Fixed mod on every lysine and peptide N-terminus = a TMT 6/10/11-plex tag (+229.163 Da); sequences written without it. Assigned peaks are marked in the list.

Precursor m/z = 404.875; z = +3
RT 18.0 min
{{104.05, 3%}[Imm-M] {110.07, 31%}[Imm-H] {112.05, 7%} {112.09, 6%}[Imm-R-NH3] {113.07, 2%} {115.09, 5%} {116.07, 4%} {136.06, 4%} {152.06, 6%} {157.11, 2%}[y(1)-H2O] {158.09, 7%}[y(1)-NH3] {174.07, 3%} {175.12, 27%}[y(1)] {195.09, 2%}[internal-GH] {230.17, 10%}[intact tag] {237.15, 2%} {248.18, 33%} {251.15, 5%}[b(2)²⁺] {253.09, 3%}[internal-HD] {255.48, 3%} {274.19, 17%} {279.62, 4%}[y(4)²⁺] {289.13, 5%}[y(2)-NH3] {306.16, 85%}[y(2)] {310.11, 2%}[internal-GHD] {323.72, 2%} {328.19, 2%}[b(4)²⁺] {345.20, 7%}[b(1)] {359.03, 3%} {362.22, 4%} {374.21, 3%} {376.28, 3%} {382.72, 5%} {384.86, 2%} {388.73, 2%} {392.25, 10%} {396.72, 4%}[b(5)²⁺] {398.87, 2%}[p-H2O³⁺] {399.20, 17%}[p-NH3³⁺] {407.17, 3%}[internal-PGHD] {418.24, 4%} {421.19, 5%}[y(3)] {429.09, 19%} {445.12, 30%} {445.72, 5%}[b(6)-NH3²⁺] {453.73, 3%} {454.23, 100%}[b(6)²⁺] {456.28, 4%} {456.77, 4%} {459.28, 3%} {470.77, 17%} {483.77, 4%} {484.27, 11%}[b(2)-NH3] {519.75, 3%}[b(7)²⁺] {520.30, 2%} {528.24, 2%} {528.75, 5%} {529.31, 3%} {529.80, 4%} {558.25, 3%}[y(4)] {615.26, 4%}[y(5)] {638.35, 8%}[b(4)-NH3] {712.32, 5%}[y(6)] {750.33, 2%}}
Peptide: DRPGHDMR
Conf.: fairly confident, 90%
Modified residues: only the fixed ones
Chemical formula: C46[13C]4H82N17[15N]O15S
Calculated monoisotopic mass: 1211.6032 Da
Stretches of unproven order: none

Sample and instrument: TMT-labelled peptides; LC-MS/MS with Top10 HCD, isolation window 2, stepped collision energy 45, 60 min gradient. Protease: trypsin. The method of fragmentation was HCD.